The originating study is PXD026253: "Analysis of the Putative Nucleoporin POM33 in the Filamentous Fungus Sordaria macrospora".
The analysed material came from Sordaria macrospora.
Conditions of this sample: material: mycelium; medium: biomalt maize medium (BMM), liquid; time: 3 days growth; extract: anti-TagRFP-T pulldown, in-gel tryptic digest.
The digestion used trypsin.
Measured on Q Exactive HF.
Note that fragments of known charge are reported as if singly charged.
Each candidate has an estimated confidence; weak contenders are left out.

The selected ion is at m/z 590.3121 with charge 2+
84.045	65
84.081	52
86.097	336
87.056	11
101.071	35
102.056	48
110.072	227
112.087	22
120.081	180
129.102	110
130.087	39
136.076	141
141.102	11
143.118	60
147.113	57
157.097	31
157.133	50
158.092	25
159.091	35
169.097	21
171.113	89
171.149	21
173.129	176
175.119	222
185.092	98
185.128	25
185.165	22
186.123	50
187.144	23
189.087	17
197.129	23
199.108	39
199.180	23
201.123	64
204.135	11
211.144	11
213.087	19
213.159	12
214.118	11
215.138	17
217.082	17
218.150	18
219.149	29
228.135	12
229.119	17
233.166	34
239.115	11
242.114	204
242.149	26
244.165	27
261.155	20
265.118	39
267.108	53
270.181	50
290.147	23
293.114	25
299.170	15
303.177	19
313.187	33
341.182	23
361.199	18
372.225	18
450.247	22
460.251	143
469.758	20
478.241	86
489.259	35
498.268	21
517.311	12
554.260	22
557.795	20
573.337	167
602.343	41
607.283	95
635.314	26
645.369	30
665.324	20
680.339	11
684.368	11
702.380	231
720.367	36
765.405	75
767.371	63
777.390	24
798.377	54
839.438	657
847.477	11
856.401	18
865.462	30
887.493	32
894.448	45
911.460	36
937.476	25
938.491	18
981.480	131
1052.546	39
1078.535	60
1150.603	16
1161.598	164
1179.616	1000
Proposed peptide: [Formyl]-VGGVHEIGLDR
Est. probability: 0.90
Mods: formylation on the N-terminus
Calculated mass: 1178.6044 Da
Mass error: +4.5 ppm
Bonds covered: 10 of 10
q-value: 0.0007
Taxon: Sordaria macrospora
Residues the ladder does not order: none
Peak assignments: 1179.62 (parent), 839.44 (y7), 86.10 (L/I immonium), 702.38 (y6), 110.07 (H immonium), 175.12 (y1), 242.11 (b3), 573.34 (y5), 460.25 (y4), 185.09 (b2), 607.28 (b6), 171.11 (internal IG), 478.24 (b5), 84.05 (E-H2O immonium), 201.12 (internal LD-CO), 143.12 (internal IG-CO), 267.11 (internal HE), 102.06 (E immonium), 1052.55 (y10), 720.37 (b7), 489.26 (y9-H2O^2), 313.19 (a4), 157.10 (a2), 158.09 (y1-NH3), 777.39 (b8), 341.18 (b4), 290.15 (y2), 450.25 (a5), 112.09 (R-NH3 immonium), 498.27 (y9^2), 469.76 (y8^2), 229.12 (internal LD), 239.12 (internal HE-CO), 214.12 (a3), 684.37 (y6-H2O)